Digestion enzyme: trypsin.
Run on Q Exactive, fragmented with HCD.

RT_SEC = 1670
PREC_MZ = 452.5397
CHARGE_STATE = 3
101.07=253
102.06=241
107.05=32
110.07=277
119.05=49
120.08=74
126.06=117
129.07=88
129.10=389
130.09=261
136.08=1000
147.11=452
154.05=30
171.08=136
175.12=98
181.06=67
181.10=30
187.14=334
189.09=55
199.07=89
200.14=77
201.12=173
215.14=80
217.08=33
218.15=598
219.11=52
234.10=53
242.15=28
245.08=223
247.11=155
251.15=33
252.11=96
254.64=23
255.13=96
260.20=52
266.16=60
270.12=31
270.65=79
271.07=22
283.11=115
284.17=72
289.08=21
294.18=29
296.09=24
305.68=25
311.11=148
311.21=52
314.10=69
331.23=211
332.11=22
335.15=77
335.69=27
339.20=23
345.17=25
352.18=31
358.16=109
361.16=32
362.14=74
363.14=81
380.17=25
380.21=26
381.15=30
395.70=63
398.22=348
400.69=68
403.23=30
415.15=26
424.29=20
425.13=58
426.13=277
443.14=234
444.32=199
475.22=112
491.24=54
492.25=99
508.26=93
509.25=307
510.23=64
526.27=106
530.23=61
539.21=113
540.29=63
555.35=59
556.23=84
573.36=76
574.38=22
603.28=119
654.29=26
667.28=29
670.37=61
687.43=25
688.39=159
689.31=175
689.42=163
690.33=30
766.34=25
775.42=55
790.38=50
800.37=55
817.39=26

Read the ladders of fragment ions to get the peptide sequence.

The precursor at m/z 452.5397, charge 3+, has a neutral mass of 1354.597 Da.

Start at 19.018 (water plus a proton) and follow the y series from the C-terminus:
y1 147.11: +128.09 = K
y2 284.17: +137.06 = H
y? 398.22: +114.05 = a mass that would fit N, or G + G
y? 526.27: +128.05 = Q
y? 817.39: +291.12 = a gap that may be Q + Y (this step gives no order)
Gap from the last y ion to MH+: 538.21 = a gap of unknown composition

Reading the b ions from the N-terminus, with a proton (1.007) as the start:
b2 311.11: +310.10 = a gap that may be M(+15.99) + Y (this step gives no order)
b3 426.13: +115.02 = D
b4 539.21: +113.08 = L/I
b5 667.28: +128.07 = Q

Between the cleavages of b 667.28 and y 526.27, by the precursor mass: 163.06 = Y

Combined: {310.10}DLQYQ{114.05}HK. These steps give only the mass of each gap. Any L could be I.

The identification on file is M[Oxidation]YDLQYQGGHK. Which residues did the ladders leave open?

The gap of 310.10 is M[Oxidation]Y, calculated 310.099.
The gap of 114.05 is GG, calculated 114.043.
The whole peptide comes to 1354.598 Da, against 1354.597 measured.

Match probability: 99%
Labelled peaks:
136.08: Imm-Y
147.11: y1+
129.10: y1-H2O+
398.22: y4+
509.25: y5-NH3+
426.13: b3+
110.07: Imm-H
130.09: y1-NH3+
101.07: Imm-Q
247.11: b2-CH4SO+
311.11: b2+
603.28: b5-CH4SO+
283.11: a2+
539.21: b4+
475.22: b4-CH4SO+
526.27: y5+
252.11: int. GGH
255.13: y5-NH3++
362.14: b3-CH4SO+
284.17: y2+
400.69: y7-NH3++
266.16: y2-H2O+
800.37: y7-NH3+
667.28: b5+
817.39: y7+
766.34: b6-CH4SO+
380.17: int. QGGH
345.17: y6++